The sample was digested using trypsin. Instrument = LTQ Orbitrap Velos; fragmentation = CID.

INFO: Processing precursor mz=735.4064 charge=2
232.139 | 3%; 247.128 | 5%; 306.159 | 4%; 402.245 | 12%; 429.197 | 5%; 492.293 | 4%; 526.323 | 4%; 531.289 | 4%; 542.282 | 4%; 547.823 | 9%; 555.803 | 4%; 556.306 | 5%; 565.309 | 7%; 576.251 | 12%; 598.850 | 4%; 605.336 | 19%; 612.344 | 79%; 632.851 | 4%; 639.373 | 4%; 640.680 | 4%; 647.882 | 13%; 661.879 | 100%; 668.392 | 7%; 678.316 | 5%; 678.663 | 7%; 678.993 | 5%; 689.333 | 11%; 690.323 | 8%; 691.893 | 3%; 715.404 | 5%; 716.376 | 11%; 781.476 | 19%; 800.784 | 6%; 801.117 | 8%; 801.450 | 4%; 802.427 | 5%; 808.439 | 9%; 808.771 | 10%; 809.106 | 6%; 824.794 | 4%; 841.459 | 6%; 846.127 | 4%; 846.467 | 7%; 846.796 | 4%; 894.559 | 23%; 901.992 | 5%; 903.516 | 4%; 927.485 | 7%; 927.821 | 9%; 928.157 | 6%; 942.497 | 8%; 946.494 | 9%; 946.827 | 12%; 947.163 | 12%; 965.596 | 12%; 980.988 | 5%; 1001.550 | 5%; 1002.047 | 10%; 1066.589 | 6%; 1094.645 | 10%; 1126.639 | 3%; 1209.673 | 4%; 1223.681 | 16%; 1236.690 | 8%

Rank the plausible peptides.
MGRPLLIIAEEVE, 99%

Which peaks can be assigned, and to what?
247.128 -> y2; 576.251 -> y5; 689.333 -> y6; 668.392 -> b6; 781.476 -> b7; 894.559 -> b8; 965.596 -> b9; 1094.645 -> b10; 547.823 -> b10^2+; 1223.681 -> b11; 612.344 -> b11^2+; 661.879 -> b12^2+; 429.197 -> internal AEEV

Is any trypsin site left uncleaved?
Missed cleavages: none.

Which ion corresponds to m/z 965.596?
Ion: b9. m/z: 965.596. Corresponds to the first 9 residues (MGRPLLIIA), charge 1+.

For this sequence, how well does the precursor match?
The theoretical value, m/z 735.4053, yields a relative error of +1.6 ppm.

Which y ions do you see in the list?
y2, y5 and y6.